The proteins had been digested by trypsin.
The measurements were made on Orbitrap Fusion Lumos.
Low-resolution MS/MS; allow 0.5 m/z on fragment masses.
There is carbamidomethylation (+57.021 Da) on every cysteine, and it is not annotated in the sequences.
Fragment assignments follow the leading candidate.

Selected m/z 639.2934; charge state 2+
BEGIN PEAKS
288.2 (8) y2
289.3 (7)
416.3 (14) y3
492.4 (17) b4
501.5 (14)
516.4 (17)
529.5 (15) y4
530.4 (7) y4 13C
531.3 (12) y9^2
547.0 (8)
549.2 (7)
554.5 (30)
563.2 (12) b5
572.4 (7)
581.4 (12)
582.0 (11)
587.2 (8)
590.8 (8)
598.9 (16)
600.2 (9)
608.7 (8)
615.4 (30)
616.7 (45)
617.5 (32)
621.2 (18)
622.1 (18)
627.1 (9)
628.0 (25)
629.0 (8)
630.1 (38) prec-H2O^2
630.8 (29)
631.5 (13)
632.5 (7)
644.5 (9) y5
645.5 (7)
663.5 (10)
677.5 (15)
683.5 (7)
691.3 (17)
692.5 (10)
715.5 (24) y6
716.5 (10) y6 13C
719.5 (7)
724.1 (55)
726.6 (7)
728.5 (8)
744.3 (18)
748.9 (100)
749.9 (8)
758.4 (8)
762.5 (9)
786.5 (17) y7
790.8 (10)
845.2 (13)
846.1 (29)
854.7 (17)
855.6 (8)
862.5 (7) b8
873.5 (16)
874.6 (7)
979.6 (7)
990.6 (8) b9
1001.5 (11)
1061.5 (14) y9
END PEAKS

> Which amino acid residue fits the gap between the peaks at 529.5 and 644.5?
Observed difference: 115.0. Matching residue: aspartate (D). Residue mass: 115.0.

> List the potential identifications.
{"SEDCAADLQLR": 0.99}

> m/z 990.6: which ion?
The peak at m/z 990.6 belongs to b9, i.e. the first 9 residues (SEDCAADLQ), charge 1+.